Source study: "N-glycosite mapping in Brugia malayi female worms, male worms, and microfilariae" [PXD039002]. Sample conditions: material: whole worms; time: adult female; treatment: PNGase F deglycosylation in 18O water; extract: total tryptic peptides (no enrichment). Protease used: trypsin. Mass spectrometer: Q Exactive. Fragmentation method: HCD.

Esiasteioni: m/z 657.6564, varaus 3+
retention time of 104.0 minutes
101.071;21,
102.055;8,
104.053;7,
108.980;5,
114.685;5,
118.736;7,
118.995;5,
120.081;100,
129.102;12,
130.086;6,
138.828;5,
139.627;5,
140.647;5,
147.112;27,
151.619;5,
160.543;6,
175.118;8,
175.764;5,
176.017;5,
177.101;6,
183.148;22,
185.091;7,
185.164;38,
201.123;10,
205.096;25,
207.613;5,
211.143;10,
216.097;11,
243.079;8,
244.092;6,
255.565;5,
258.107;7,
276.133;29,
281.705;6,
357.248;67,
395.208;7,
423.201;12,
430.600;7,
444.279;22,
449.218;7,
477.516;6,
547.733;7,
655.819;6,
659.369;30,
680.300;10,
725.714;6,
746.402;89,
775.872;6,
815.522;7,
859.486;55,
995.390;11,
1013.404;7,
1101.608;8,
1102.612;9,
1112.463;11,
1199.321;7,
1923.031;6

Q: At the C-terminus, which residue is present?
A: Lysine, written K.

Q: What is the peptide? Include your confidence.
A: FGAFQEMDSVLSSQSPLK (confident, 99%)

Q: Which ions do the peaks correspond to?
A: 101.07 -> imm(Q); 102.06 -> imm(E); 104.05 -> imm(M); 120.08 -> imm(F); 129.10 -> y1-H2O+; 130.09 -> y1-NH3+; 147.11 -> y1+; 177.10 -> a2+; 183.15 -> internal PL-CO; 185.09 -> internal SP; 201.12 -> internal LS; 205.10 -> b2+; 211.14 -> internal PL; 216.10 -> internal SQ; 258.11 -> internal QE; 276.13 -> b3+; 357.25 -> y3+; 395.21 -> a4+; 423.20 -> b4+; 444.28 -> y4+; 659.37 -> y6+; 680.30 -> b6+; 746.40 -> y7+; 859.49 -> y8+; 995.39 -> b9-H2O+; 1013.40 -> b9+; 1112.46 -> b10+

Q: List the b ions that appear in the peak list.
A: b2, b3, b4, b6, b9 and b10.

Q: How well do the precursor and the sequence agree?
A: The m/z calculates to 657.6558, so the error is +0.9 ppm.

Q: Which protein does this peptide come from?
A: BMA-FLN-2, isoform a (bma-fln-2, A0A0H5S7S3), residues 1101 to 1118; number of other genes with the same peptide: 1.

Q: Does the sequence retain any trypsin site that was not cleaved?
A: None were missed.